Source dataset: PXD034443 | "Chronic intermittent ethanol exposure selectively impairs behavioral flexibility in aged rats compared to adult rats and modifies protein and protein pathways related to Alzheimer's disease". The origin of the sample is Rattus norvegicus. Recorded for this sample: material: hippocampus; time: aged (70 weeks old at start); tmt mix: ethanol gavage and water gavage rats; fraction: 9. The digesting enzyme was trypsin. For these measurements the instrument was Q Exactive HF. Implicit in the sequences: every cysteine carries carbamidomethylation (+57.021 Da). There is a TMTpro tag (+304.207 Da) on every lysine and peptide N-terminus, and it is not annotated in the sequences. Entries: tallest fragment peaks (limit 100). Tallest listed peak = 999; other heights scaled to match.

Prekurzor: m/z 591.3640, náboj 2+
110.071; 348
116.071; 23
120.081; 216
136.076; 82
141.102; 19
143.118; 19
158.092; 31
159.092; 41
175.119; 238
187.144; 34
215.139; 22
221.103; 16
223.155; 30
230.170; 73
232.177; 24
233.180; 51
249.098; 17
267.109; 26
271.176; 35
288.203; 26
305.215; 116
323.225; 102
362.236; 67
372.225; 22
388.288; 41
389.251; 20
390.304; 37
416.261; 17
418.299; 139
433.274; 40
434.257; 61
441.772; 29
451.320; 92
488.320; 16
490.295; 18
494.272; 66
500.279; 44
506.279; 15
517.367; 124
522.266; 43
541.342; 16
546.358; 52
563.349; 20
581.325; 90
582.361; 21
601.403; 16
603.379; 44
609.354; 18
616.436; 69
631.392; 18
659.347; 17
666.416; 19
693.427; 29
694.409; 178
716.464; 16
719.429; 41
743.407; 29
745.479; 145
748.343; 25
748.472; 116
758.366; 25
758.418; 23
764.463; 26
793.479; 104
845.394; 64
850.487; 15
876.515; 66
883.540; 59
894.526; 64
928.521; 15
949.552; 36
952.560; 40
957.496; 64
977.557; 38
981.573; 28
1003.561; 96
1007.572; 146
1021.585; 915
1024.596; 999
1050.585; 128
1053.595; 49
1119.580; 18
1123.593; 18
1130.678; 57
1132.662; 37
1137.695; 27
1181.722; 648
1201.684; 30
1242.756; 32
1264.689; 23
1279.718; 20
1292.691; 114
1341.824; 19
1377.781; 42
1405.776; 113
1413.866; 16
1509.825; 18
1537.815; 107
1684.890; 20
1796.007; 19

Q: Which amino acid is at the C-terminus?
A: R (arginine).

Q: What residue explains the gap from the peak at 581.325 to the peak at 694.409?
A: Here the gap is 113.084, a match for leucine or isoleucine (L/I) with its residue mass of 113.084.

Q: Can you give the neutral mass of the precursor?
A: Neutral mass = 2 × (m/z − 1.00728) = 1180.713 Da.

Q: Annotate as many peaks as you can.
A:
mz,ion
175.119,y1
288.203,y2
389.251,y3
488.320,y4
601.403,y5
748.472,y6
434.257,b1
581.325,b2
694.409,b3
793.479,b4
894.526,b5
158.092,y1-NH3
271.176,y2-NH3
372.225,y3-NH3
876.515,b5-H2O
666.416,a3
582.361,precursor-H2O^2
1181.722,precursor
120.081,imm. F
305.215,whole tag

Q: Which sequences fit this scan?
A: EFLVTIR [0.99]

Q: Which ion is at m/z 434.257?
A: At m/z 434.257: b1, corresponding to the first residue (E), charge 1+.